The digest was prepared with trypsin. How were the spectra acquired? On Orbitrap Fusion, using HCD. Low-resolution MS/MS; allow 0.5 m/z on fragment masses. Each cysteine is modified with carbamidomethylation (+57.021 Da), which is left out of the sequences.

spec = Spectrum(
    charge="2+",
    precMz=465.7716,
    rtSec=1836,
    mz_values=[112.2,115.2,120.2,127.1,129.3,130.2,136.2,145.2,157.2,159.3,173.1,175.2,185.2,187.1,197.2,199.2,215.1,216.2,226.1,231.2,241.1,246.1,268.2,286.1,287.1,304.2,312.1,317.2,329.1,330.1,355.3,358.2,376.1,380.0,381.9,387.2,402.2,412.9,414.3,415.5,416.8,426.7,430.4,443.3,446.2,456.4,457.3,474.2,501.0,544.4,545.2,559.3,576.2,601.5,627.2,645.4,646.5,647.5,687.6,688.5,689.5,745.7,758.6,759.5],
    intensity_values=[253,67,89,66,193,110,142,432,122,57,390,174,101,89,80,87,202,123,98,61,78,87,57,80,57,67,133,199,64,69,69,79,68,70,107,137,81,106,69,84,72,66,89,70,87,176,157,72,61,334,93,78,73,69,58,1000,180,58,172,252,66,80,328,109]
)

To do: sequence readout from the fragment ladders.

The neutral mass calculated from the precursor m/z 465.7716 and charge 2+ is 929.529 Da.

In the y series, reading runs from the C-terminus and begins at water plus a proton (19.018):
y1 175.2: +156.2 = R
y2 246.1: +70.9 = A
y3 317.2: +71.1 = A
y4 430.4: +113.2 = L/I
y5 544.4: +114.0 = N
y6 645.4: +101.0 = T
y7 758.6: +113.2 = L/I
Delta mass, final y ion to intact peptide (MH+): 171.9 = a gap (could be A + T, or D + G, in either order)

Take a proton (1.007) as the start and read the b series from the N-terminus:
b2 173.1: +172.1 = a gap (could be A + T, or D + G, in either order)
b3 286.1: +113.0 = L/I
b4 387.2: +101.1 = T

The steps fix <172.1>LTNLAAR, where a mass stands for residues that they leave open. I and L are not distinguished.

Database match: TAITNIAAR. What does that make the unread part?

172.1: TA, 172.085 by calculation
The whole peptide comes to 929.529 Da, against 929.529 measured.

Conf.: very high
Annotated peaks: 175.2 is y1; 246.1 is y2; 317.2 is y3; 430.4 is y4; 544.4 is y5; 645.4 is y6; 758.6 is y7; 380.0 is y7++; 415.5 is y8++; 173.1 is b2; 286.1 is b3; 387.2 is b4; 157.2 is y1-H2O; 268.2 is b3-H2O; 145.2 is a2; 545.2 is y5 13C; 646.5 is y6 13C; 759.5 is y7 13C